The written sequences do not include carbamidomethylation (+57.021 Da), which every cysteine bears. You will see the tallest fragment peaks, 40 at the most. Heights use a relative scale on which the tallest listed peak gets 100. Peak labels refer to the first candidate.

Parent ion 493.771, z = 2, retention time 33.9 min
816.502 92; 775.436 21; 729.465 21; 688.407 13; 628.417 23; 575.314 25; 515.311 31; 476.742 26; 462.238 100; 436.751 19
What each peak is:
mz,ion
462.238,y3 +PW[Dioxidation]K
688.407,y5 +LL
775.436,y6 +S
436.751,y7(2+) +P
Likeliest peptide: NPSLLPW[Dioxidation]K
Estimated probability: 90%
Molecular formula: C46H71N11O13
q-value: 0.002
Precursor neutral mass: 985.527 Da

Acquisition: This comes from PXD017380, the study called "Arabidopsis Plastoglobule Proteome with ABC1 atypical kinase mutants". Organism: Arabidopsis thaliana. The sample: strain: Col-0; time: 2.5 weeks growth; medium: soil, 16 hour photoperiod. The digesting enzyme was trypsin. Instrument for these spectra: Q Exactive.